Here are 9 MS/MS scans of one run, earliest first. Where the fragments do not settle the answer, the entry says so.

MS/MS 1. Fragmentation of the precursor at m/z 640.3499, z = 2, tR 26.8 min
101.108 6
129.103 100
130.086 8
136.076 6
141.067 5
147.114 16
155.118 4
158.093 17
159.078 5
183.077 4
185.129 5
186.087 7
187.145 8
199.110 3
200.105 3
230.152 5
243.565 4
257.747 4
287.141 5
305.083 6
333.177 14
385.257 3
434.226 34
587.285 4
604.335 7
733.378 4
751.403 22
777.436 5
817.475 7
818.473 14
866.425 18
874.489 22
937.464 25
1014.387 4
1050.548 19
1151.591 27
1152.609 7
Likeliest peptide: KTLADFGITGEK
How sure: confident, 99%
Annotation: 147.114 -> y1, 333.177 -> y3, 434.226 -> y4, 604.335 -> y6, 751.403 -> y7, 866.425 -> y8, 937.464 -> y9, 1050.548 -> y10, 1151.591 -> y11, 230.152 -> b2, 733.378 -> b7, 129.103 -> y1-H2O, 130.086 -> y1-NH3, 101.108 -> a1, 141.067 -> internal TG-H2O, 159.078 -> internal TG, 185.129 -> internal LA

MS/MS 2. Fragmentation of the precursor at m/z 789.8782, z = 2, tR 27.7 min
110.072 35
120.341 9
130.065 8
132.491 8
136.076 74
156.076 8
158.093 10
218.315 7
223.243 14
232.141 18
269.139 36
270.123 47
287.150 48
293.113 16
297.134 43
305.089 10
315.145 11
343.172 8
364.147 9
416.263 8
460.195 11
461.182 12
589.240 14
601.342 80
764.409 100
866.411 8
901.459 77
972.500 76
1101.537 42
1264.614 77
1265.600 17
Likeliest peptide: QWYEAHYGQALGR
How sure: confident, 99%
Annotation: 232.141 -> y2, 416.263 -> y4, 601.342 -> y6, 764.409 -> y7, 901.459 -> y8, 972.500 -> y9, 1101.537 -> y10, 1264.614 -> y11, 315.145 -> b2, 158.093 -> y1-NH3, 297.134 -> b2-H2O, 460.195 -> b3-H2O, 461.182 -> b3-NH3, 589.240 -> b4-H2O, 287.150 -> a2, 293.113 -> internal YE, 110.072 -> imm H, 136.076 -> imm Y

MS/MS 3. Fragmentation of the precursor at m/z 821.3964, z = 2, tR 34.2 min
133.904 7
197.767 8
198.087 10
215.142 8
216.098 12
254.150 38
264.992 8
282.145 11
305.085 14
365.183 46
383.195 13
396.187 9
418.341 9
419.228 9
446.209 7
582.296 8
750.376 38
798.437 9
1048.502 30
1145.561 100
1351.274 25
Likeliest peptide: [Gln->pyro-Glu]-QGITNPPSNPAYNASK
How sure: fairly confident, 90%
Annotation: 419.228 -> y4, 582.296 -> y5, 750.376 -> y7, 1048.502 -> y10, 1145.561 -> y11, 282.145 -> b3, 383.195 -> b4, 365.183 -> b4-H2O, 254.150 -> a3, 198.087 -> internal TN-H2O, 215.142 -> internal IT, 216.098 -> internal TN, 396.187 -> internal NPPS

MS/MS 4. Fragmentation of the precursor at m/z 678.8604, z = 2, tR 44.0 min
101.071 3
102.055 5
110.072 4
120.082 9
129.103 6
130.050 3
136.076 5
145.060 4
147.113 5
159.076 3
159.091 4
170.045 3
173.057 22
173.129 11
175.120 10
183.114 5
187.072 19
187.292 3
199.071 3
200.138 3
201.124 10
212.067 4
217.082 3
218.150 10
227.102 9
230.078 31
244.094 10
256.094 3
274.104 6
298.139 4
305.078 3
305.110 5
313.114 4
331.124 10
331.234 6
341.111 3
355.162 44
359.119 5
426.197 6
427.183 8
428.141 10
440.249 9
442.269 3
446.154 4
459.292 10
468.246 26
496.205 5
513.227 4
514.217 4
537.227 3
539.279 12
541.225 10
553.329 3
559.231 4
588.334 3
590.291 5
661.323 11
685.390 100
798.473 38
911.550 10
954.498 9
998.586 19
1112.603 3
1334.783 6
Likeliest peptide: DGGESLLPEQIAK
How sure: fairly confident, 90%
Annotation: 147.113 -> y1, 218.150 -> y2, 331.234 -> y3, 459.292 -> y4, 588.334 -> y5, 685.390 -> y6, 798.473 -> y7, 911.550 -> y8, 998.586 -> y9, 173.057 -> b2, 230.078 -> b3, 359.119 -> b4, 446.154 -> b5, 559.231 -> b6, 129.103 -> y1-H2O, 200.138 -> y2-H2O, 201.124 -> y2-NH3, 442.269 -> y4-NH3, 212.067 -> b3-H2O, 341.111 -> b4-H2O, 428.141 -> b5-H2O, 541.225 -> b6-H2O, 145.060 -> a2, 331.124 -> a4, 159.076 -> internal GE-CO, 187.072 -> internal GE, 199.071 -> internal ES-H2O, 217.082 -> internal ES, 227.102 -> internal PE, 244.094 -> internal GGE, 256.094 -> internal GES-H2O, 274.104 -> internal GES, 355.162 -> internal PEQ, 468.246 -> internal LPEQ, 539.279 -> internal PEQIA, 101.071 -> imm Q, 102.055 -> imm E

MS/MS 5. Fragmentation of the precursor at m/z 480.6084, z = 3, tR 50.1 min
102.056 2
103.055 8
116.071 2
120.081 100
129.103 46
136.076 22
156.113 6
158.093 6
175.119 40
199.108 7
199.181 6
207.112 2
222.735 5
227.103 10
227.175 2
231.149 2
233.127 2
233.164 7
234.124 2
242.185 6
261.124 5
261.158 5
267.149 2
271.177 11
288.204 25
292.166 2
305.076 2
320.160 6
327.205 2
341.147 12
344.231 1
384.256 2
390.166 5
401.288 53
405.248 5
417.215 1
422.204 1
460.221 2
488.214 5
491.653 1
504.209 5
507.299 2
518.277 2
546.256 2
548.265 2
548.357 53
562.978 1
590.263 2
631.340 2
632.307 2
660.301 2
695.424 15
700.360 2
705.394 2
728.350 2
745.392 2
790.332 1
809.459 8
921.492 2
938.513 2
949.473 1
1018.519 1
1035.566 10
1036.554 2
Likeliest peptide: IKYPENFFILR
How sure: leaning, 80%
Lower-ranked matches: LKYPENFFLLR (doubtful, 20%)
Annotation (best match): 175.119 -> y1, 288.204 -> y2, 401.288 -> y3, 548.357 -> y4, 695.424 -> y5, 809.459 -> y6, 938.513 -> y7, 1035.566 -> y8, 518.277 -> y8++, 242.185 -> b2, 405.248 -> b3, 631.340 -> b5, 745.392 -> b6, 158.093 -> y1-NH3, 271.177 -> y2-NH3, 384.256 -> y3-NH3, 921.492 -> y7-NH3, 1018.519 -> y8-NH3, 728.350 -> b6-NH3, 199.108 -> internal PE-CO, 199.181 -> internal IL-CO, 227.103 -> internal PE, 227.175 -> internal IL, 233.127 -> internal YP-CO, 233.164 -> internal FI-CO, 261.124 -> internal YP, 261.158 -> internal FI, 292.166 -> internal KY, 341.147 -> internal PEN, 390.166 -> internal YPE, 488.214 -> internal PENF, 504.209 -> internal YPEN, 102.056 -> imm E, 120.081 -> imm F, 136.076 -> imm Y

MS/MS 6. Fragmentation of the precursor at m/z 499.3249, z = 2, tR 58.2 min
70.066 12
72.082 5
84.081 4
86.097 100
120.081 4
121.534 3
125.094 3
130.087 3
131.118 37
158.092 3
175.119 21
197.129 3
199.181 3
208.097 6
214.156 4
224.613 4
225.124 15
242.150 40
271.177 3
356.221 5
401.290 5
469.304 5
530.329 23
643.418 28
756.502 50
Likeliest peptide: LQLIELIR
How sure: confident, 99%
Annotation: 175.119 -> y1, 401.290 -> y3, 530.329 -> y4, 643.418 -> y5, 756.502 -> y6, 242.150 -> b2, 158.092 -> y1-NH3, 271.177 -> y2-NH3, 225.124 -> b2-NH3, 214.156 -> a2, 356.221 -> internal LIE, 469.304 -> internal LIEL, 86.097 -> imm L/I

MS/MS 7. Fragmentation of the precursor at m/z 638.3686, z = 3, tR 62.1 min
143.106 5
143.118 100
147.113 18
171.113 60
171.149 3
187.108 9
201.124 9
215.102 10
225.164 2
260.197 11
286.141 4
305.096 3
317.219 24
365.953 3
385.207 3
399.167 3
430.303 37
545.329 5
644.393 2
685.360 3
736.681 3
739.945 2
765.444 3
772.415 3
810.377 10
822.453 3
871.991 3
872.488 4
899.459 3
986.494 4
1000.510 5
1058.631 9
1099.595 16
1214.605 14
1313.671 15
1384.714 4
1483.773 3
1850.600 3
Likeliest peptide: AVVDLSNRPFAVVDLGLK
How sure: confident, 99%
Annotation: 147.113 -> y1, 260.197 -> y2, 317.219 -> y3, 430.303 -> y4, 545.329 -> y5, 644.393 -> y6, 1058.631 -> y10, 822.453 -> y15++, 871.991 -> y16++, 171.113 -> b2, 385.207 -> b4, 1099.595 -> b10, 1483.773 -> b14, 143.118 -> a2, 187.108 -> internal VD-CO, 201.124 -> internal LS, 215.102 -> internal VD, 286.141 -> internal DLG, 872.488 -> y16++ iso1

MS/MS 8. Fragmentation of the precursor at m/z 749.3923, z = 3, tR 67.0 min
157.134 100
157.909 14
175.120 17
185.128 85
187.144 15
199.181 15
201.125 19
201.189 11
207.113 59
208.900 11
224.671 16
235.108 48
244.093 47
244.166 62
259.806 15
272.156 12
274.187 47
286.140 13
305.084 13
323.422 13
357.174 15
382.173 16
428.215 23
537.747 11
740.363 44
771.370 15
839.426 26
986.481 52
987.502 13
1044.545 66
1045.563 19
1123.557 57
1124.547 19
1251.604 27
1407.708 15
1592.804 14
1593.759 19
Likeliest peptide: ALIDGAIANGVQHFVYSSVER
How sure: fairly confident, 90%
Annotation: 175.120 -> y1, 740.363 -> y6, 839.426 -> y7, 986.481 -> y8, 1123.557 -> y9, 1251.604 -> y10, 1407.708 -> y12, 1592.804 -> y14, 185.128 -> b2, 157.134 -> a2, 244.093 -> internal DGA, 286.140 -> internal IDG

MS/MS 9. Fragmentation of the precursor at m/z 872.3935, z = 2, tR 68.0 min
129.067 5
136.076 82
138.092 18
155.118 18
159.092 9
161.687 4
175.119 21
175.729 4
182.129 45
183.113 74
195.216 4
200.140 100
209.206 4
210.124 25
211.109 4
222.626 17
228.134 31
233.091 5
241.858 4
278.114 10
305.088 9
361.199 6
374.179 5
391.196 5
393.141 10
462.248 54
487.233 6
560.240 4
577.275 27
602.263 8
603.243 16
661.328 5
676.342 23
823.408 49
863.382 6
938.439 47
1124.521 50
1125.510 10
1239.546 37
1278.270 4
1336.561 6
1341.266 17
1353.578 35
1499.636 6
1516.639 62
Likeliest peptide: QVYNDWDFVDTWR
How sure: confident, 99%
Annotation: 175.119 -> y1, 361.199 -> y2, 462.248 -> y3, 577.275 -> y4, 676.342 -> y5, 823.408 -> y6, 938.439 -> y7, 1124.521 -> y8, 1239.546 -> y9, 1353.578 -> y10, 1516.639 -> y11, 228.134 -> b2, 391.196 -> b3, 1336.561 -> y10-NH3, 1499.636 -> y11-NH3, 210.124 -> b2-H2O, 211.109 -> b2-NH3, 487.233 -> b4-H2O, 602.263 -> b5-H2O, 603.243 -> b5-NH3, 200.140 -> a2, 863.382 -> parent-H2O++, 278.114 -> internal YN, 393.141 -> internal YND, 136.076 -> imm Y, 159.092 -> imm W

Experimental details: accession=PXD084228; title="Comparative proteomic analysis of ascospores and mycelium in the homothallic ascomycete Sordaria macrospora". The origin of the sample is Sordaria macrospora. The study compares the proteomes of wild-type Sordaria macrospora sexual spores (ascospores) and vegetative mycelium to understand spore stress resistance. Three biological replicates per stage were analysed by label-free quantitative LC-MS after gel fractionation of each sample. Recorded for this sample: genotype: wild type; medium: SWG medium. Proteins were digested with trypsin. Run on Q Exactive HF, fragmented with HCD.